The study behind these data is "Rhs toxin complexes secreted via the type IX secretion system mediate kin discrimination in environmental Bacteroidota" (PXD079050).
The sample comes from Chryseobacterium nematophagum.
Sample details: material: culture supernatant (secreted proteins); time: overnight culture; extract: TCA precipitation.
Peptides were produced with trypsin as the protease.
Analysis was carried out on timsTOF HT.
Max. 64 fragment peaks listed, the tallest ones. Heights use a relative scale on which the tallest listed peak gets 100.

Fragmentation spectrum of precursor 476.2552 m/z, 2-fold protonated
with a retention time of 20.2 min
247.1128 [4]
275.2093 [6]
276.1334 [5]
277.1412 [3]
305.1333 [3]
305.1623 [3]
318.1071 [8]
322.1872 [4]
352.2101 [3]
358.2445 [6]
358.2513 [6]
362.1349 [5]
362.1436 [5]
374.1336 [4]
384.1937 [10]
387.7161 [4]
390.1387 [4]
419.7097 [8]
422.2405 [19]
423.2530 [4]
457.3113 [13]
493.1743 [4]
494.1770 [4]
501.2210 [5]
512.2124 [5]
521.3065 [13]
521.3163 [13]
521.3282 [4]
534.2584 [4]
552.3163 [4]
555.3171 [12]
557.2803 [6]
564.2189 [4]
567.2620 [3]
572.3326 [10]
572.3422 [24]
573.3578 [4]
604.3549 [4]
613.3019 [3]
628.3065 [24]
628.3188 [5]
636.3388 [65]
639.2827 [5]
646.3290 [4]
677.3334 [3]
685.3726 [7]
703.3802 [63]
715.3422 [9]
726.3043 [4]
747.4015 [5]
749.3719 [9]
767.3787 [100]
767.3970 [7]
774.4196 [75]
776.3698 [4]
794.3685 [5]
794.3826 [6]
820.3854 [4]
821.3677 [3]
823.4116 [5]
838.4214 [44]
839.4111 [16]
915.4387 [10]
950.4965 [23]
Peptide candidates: {"LAMDVM(+15.99)KK": "99%"}
Calculated mass: 950.4929 Da; Precursor mass error: +3.1 ppm; Matched intensity: 61%; Observed mass: 950.496 Da; Residues whose order the peaks leave open: none
Peak labels: y(2)+ (275.2093), y(3)+ (422.2405), y(4)+ (521.3163), y(5)+ (636.3388), y(6)+ (767.3787), y(6)++ (384.1937), y(7)+ (838.4214), y(7)++ (419.7097), y(3)-CH4SO+ (358.2445), y(4)-CH4SO+ (457.3113), y(5)-CH4SO+ (572.3422), y(6)-CH4SO+ (703.3802), y(6)-H2O+ (749.3719), y(7)-CH4SO+ (774.4196), y(7)-CH4SO++ (387.7161), b(6)-CH4SO+ (613.3019)